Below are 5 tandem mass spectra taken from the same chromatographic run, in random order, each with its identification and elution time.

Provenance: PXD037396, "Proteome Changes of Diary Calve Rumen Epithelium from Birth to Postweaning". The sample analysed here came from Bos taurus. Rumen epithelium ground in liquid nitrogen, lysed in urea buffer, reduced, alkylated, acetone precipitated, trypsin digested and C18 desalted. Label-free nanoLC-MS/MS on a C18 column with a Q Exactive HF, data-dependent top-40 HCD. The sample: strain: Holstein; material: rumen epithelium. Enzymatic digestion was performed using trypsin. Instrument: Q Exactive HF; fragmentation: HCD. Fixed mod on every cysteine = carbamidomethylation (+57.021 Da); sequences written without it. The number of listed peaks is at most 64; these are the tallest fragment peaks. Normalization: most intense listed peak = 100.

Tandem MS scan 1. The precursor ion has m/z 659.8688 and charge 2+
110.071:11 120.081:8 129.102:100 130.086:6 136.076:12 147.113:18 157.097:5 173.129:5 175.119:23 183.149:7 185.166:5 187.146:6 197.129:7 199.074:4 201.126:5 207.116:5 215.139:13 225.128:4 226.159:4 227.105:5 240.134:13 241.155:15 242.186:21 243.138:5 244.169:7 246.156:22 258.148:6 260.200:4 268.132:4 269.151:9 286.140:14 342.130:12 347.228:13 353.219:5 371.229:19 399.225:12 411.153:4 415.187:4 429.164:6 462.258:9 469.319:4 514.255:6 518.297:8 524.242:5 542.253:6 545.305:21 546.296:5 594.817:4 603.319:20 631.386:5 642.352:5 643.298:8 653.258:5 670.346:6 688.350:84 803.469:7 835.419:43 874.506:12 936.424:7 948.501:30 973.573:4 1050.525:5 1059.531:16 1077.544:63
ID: IKELFPEDSLK (confidence 99%)
Marked peaks:
| m/z | ion |
|---|---|
| 147.113 | y(1) |
| 260.200 | y(2) |
| 347.228 | y(3) |
| 462.258 | y(4) |
| 688.350 | y(6) |
| 835.419 | y(7) |
| 948.501 | y(8) |
| 1077.544 | y(9) |
| 603.319 | y(10)²⁺ |
| 242.186 | b(2) |
| 371.229 | b(3) |
| 631.386 | b(5) |
| 1059.531 | b(9) |
| 129.102 | y(1)-H2O |
| 130.086 | y(1)-NH3 |
| 670.346 | y(6)-H2O |
| 594.817 | y(10)-NH3²⁺ |
| 353.219 | b(3)-H2O |
| 342.130 | int(PED) |
| 429.164 | int(PEDS) |
| 518.297 | int(KELF) |
| 120.081 | imm. F |
Elution time: 32.4 minutes

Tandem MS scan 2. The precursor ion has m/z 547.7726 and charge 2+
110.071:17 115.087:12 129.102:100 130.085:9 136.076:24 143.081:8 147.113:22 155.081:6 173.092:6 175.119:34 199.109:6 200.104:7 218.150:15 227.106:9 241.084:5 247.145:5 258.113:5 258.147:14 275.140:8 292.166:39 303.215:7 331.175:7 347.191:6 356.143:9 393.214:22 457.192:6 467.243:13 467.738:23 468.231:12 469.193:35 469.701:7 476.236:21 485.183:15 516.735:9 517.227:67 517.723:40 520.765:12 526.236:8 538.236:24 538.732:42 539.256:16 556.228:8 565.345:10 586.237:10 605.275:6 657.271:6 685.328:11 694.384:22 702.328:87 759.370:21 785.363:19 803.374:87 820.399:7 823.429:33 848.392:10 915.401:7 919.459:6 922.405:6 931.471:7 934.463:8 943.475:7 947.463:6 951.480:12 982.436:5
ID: YKTPEEEAK (confidence 99%)
Marked peaks:
| m/z | ion |
|---|---|
| 147.113 | y(1) |
| 218.150 | y(2) |
| 347.191 | y(3) |
| 476.236 | y(4) |
| 605.275 | y(5) |
| 702.328 | y(6) |
| 803.374 | y(7) |
| 931.471 | y(8) |
| 292.166 | b(2) |
| 393.214 | b(3) |
| 129.102 | y(1)-H2O |
| 130.085 | y(1)-NH3 |
| 785.363 | y(7)-H2O |
| 275.140 | b(2)-NH3 |
| 539.256 | precursor-NH3²⁺ |
| 356.143 | int(PEE) |
| 457.192 | int(TPEE) |
| 556.228 | int(PEEEA) |
| 136.076 | imm. Y |
Elution time: 8.5 minutes

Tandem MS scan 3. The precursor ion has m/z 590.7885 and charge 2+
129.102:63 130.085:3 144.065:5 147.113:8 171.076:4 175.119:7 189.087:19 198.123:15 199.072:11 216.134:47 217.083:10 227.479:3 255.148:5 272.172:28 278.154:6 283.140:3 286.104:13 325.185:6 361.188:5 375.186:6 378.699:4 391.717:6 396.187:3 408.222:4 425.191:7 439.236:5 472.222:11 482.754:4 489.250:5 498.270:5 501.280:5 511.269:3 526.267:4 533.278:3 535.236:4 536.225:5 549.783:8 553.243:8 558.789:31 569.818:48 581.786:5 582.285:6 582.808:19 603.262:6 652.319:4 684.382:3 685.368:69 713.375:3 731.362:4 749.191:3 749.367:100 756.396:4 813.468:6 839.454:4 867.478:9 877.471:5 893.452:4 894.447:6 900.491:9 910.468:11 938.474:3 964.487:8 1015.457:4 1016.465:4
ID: DTSKPVQM(ox)MK (confidence 90%); or DTSKPVQMM(ox)K (confidence 5%)
Localization is not certain.
Marked peaks for the first candidate:
| m/z | ion |
|---|---|
| 147.113 | y(1) |
| 278.154 | y(2) |
| 425.191 | y(3) |
| 553.243 | y(4) |
| 652.319 | y(5) |
| 749.367 | y(6) |
| 375.186 | y(6)²⁺ |
| 877.471 | y(7) |
| 439.236 | y(7)²⁺ |
| 964.487 | y(8) |
| 482.754 | y(8)²⁺ |
| 533.278 | y(9)²⁺ |
| 217.083 | b(2) |
| 756.396 | b(7) |
| 378.699 | b(7)²⁺ |
| 129.102 | y(1)-H2O |
| 130.085 | y(1)-NH3 |
| 489.250 | y(4)-CH4SO |
| 535.236 | y(4)-H2O |
| 536.225 | y(4)-NH3 |
| 685.368 | y(6)-CH4SO |
| 813.468 | y(7)-CH4SO |
| 501.280 | y(9)-CH4SO²⁺ |
| 199.072 | b(2)-H2O |
| 286.104 | b(3)-H2O |
| 1016.465 | b(9)-H2O |
| 189.087 | a(2) |
| 558.789 | precursor-CH4SO²⁺ |
| 581.786 | precursor-H2O²⁺ |
| 582.285 | precursor-NH3²⁺ |
| 472.222 | int(PVQM(ox)) |
| 603.262 | int(PVQM(ox)M) |
Elution time: 8.3 minutes

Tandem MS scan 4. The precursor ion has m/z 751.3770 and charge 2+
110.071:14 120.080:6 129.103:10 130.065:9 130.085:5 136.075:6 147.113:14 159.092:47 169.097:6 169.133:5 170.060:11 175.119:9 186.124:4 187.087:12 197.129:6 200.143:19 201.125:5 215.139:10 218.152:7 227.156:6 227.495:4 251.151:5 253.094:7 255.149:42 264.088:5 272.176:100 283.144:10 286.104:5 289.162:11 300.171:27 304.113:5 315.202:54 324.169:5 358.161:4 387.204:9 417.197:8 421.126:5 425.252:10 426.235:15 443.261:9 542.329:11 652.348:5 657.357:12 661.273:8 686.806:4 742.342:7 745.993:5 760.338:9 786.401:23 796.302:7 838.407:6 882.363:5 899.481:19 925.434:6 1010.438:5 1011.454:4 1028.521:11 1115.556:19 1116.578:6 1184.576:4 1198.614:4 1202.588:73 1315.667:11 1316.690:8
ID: WLSSEIEDVQPAK (confidence 99%)
Marked peaks:
| m/z | ion |
|---|---|
| 147.113 | y(1) |
| 218.152 | y(2) |
| 315.202 | y(3) |
| 443.261 | y(4) |
| 542.329 | y(5) |
| 657.357 | y(6) |
| 786.401 | y(7) |
| 899.481 | y(8) |
| 1028.521 | y(9) |
| 1115.556 | y(10) |
| 1202.588 | y(11) |
| 1315.667 | y(12) |
| 300.171 | b(2) |
| 387.204 | b(3) |
| 129.103 | y(1)-H2O |
| 130.085 | y(1)-NH3 |
| 201.125 | y(2)-NH3 |
| 425.252 | y(4)-H2O |
| 426.235 | y(4)-NH3 |
| 1184.576 | y(11)-H2O |
| 272.176 | a(2) |
| 169.097 | int(PA) |
| 286.104 | int(SSE-H2O) |
| 304.113 | int(SSE) |
| 358.161 | int(IED) |
| 417.197 | int(LSSE) |
| 159.092 | imm. W |
Elution time: 37.4 minutes

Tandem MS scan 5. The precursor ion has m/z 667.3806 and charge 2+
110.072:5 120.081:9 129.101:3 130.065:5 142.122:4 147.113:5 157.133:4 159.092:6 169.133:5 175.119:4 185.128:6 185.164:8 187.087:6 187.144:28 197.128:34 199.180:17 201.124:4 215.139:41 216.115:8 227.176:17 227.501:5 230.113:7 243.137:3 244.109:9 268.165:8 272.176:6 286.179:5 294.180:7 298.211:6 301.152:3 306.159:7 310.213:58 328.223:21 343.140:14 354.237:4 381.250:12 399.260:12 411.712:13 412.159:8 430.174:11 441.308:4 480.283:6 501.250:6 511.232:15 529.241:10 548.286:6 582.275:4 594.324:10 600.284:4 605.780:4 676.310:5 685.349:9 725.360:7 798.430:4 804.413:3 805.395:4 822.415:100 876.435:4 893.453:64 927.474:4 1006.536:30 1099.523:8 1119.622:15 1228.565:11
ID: LTLLAPMNSVFK (confidence 99%)
Marked peaks:
| m/z | ion |
|---|---|
| 147.113 | y(1) |
| 294.180 | y(2) |
| 480.283 | y(4) |
| 594.324 | y(5) |
| 725.360 | y(6) |
| 822.415 | y(7) |
| 411.712 | y(7)²⁺ |
| 893.453 | y(8) |
| 1006.536 | y(9) |
| 1119.622 | y(10) |
| 215.139 | b(2) |
| 328.223 | b(3) |
| 441.308 | b(4) |
| 129.101 | y(1)-H2O |
| 804.413 | y(7)-H2O |
| 805.395 | y(7)-NH3 |
| 876.435 | y(8)-NH3 |
| 197.128 | b(2)-H2O |
| 310.213 | b(3)-H2O |
| 187.144 | a(2) |
| 157.133 | int(LA-CO) |
| 185.128 | int(LA) |
| 199.180 | int(LL-CO) |
| 227.176 | int(LL) |
| 298.211 | int(LLA) |
| 301.152 | int(NSV) |
| 343.140 | int(PMN) |
| 399.260 | int(TLLA) |
| 430.174 | int(PMNS) |
| 529.241 | int(PMNSV) |
| 676.310 | int(PMNSVF) |
| 120.081 | imm. F |
Elution time: 53.7 minutes